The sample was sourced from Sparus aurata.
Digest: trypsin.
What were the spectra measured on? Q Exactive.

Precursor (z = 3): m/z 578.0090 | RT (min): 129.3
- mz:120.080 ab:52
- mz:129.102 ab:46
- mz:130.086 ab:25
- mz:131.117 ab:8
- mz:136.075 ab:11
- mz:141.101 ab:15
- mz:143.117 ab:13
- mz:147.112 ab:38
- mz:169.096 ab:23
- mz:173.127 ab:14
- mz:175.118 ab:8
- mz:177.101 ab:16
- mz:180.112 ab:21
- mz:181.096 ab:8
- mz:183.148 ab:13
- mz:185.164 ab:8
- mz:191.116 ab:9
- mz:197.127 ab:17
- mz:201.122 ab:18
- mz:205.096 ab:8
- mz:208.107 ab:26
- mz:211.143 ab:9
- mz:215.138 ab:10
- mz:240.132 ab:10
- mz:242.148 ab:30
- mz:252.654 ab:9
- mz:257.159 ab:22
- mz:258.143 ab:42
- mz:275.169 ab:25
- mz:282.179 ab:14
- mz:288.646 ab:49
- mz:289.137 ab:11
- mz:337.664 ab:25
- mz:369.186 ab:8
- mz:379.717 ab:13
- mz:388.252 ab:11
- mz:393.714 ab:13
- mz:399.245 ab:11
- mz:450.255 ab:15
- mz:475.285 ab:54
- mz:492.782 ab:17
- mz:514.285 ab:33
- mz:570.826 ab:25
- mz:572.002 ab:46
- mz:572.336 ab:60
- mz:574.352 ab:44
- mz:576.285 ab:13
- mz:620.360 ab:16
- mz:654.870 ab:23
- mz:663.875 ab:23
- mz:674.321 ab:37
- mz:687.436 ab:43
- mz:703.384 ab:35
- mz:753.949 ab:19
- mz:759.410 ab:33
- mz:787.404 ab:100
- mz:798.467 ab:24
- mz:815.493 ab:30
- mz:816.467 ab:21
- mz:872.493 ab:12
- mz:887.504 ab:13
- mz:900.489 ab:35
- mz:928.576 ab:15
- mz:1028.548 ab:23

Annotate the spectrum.
147.112 y1 +K, 275.169 y2 +Q, 388.252 y3 +L, 475.285 y4 +S, 574.352 y5 +V, 687.436 y6 +L, 815.493 y7 +Q, 928.576 y8 +L, 753.949 y13++, 129.102 y1-H2O, 130.086 y1-NH3, 257.159 y2-H2O, 258.143 y2-NH3, 798.467 y7-NH3, 399.245 y7-H2O++, 208.107 b2-H2O, 576.285 b5-H2O, 288.646 b5-H2O++, 289.137 b5-NH3++, 674.321 b6-NH3, 337.664 b6-NH3++, 787.404 b7-NH3, 393.714 b7-H2O++, 900.489 b8-NH3, 450.255 b8-H2O++, 1028.548 b9-NH3, 514.285 b9-H2O++, 570.826 b10-H2O++, 620.360 b11-H2O++, 663.875 b12-H2O++, 572.002 parent-H2O+++, 173.127 SL-CO internal, 183.148 PL-CO internal, 201.122 SL internal, 211.143 PL internal, 242.148 LQ internal, 369.186 PRD internal, 572.336 parent-H2O+++ iso1

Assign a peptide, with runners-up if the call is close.
* QPPRDPLLQLVSLQK 99%

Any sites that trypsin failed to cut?
1, after R4.